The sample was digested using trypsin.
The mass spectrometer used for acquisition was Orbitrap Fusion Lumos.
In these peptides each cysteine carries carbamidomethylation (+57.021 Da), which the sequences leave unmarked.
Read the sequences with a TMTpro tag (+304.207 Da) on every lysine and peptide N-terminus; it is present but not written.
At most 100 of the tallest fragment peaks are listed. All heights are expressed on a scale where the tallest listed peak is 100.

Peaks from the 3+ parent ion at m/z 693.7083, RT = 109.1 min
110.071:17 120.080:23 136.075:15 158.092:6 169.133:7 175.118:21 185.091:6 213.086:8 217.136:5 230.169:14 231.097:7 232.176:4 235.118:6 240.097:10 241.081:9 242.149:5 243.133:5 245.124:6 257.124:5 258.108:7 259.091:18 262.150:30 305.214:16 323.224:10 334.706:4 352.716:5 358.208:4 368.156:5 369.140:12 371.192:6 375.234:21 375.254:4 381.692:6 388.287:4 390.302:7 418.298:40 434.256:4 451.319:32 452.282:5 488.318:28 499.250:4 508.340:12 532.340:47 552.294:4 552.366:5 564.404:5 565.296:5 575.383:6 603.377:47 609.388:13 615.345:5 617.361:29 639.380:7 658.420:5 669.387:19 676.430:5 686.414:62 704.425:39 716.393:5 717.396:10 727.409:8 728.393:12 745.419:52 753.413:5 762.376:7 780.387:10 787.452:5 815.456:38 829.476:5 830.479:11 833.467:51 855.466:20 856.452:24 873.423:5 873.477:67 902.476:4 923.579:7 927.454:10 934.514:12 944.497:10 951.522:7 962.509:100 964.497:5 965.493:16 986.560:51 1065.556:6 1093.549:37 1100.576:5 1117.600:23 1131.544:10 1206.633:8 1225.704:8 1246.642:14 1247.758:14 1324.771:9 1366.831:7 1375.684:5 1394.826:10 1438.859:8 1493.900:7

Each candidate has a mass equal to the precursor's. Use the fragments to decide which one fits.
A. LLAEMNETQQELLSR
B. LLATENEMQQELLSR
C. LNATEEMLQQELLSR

Selected: C, LNATEEMLQQELLSR. The b and y ions that match come to 10 for A, 9 for B and 19 for C.

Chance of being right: 99%
Marked peaks:
175.12 → y1
262.15 → y2
375.23 → y3
488.32 → y4
617.36 → y5
745.42 → y6
873.48 → y7
986.56 → y8
1117.60 → y9
1246.64 → y10
1375.68 → y11
418.30 → b1
532.34 → b2
603.38 → b3
704.43 → b4
833.47 → b5
962.51 → b6
1093.55 → b7
1206.63 → b8
158.09 → y1-NH3
245.12 → y2-NH3
358.21 → y3-NH3
727.41 → y6-H2O
728.39 → y6-NH3
855.47 → y7-H2O
856.45 → y7-NH3
1100.58 → y9-NH3
686.41 → b4-H2O
815.46 → b5-H2O
944.50 → b6-H2O
390.30 → a1
575.38 → a3
676.43 → a4
934.51 → a6
1065.56 → a7
213.09 → internal TE-H2O
231.10 → internal TE
240.10 → internal QE-H2O
241.08 → internal EE-H2O
242.15 → internal LQ
243.13 → internal EL
257.12 → internal QQ
258.11 → internal QE
259.09 → internal EE
371.19 → internal QEL
499.25 → internal LQQE
305.21 → intact tag